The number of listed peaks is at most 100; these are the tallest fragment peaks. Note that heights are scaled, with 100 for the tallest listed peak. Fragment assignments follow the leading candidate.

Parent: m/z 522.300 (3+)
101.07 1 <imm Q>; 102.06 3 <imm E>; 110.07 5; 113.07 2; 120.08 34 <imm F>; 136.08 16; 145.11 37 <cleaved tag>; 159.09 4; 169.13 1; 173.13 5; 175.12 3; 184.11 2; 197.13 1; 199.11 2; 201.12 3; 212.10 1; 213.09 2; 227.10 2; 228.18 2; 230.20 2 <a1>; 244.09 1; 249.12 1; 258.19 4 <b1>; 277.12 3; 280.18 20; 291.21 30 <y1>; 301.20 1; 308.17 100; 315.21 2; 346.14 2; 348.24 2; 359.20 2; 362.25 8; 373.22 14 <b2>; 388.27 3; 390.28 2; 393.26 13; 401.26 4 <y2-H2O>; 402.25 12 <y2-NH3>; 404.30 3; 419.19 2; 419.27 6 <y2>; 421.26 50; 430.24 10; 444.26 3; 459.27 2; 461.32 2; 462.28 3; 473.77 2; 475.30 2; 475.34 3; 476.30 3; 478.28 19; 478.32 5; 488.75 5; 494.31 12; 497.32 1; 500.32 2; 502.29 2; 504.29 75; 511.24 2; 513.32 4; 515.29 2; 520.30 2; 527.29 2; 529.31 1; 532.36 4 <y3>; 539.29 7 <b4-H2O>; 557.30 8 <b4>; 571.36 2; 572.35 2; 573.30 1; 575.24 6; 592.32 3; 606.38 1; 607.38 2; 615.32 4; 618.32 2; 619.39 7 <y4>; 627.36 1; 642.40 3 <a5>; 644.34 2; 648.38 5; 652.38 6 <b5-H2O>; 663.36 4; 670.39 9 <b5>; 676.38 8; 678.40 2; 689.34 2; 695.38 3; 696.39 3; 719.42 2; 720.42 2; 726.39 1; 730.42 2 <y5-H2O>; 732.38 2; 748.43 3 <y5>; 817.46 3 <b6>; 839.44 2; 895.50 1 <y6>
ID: (itraq4)-LDPSIFESLQK(itraq4)
Assignment confidence: high, 99%
Mods: an iTRAQ 4-plex tag on the N-terminus and an iTRAQ 4-plex tag on K11
Molecular formula: C66[13C]6H117N15[15N]2O21
Theoretical neutral mass: 1563.8752 Da
Explained intensity: 29%
From protein: RuvB-like 1 (Ruvbl1, P60122)
Residues: 172-182
Organism: Mus musculus
Measured neutral mass: 1563.878 Da

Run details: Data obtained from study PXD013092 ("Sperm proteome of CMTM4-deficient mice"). Taxonomy: Mus musculus. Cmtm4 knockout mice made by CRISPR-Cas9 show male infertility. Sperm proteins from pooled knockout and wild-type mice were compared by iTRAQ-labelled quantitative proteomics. Experimental condition: material: sperm; itraq mix: Cmtm4 knockout and wild type. Digestion enzyme: trypsin. Mass spectrometer used: Q Exactive.